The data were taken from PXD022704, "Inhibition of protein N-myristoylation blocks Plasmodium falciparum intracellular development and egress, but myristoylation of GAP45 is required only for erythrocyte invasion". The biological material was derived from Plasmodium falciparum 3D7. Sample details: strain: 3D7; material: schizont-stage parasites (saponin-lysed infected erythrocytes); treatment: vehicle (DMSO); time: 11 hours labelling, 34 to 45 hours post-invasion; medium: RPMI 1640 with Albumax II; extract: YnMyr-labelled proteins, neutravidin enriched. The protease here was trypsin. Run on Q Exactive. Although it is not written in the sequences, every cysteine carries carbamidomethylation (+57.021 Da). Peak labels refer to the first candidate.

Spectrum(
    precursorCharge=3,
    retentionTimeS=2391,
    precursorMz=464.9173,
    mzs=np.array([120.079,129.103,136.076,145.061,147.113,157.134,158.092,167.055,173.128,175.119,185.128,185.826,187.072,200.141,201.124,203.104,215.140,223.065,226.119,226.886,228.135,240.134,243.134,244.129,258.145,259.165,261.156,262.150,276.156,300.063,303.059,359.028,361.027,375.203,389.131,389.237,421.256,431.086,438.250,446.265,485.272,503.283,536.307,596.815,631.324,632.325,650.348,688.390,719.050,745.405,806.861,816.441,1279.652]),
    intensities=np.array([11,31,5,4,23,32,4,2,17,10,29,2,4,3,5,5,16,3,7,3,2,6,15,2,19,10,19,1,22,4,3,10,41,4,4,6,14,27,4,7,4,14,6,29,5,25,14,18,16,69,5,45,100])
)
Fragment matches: 147.113 y1+, 276.156 y2+, 389.237 y3+, 536.307 y4+, 650.348 y5+, 446.265 y7++, 596.815 y10++, 1279.652 y11+, 201.124 b2+, 258.145 b3+, 129.103 y1-H2O+, 631.324 y11-H2O++, 240.134 b3-H2O+, 173.128 a2+, 375.203 internal INF, 389.131 internal SGED, 120.079 immonium F
Plausible peptides: {"ISGEDKINFIEK": 0.99}
Mods: none
Chemical formula: C62H101N15O21
Theoretical neutral mass: 1391.7296 Da
Precursor error: +0.3 ppm
Bonds covered: 9 of 11
Observed mass: 1391.730 Da
Residues the ladder does not order: E4-D5, K6-I7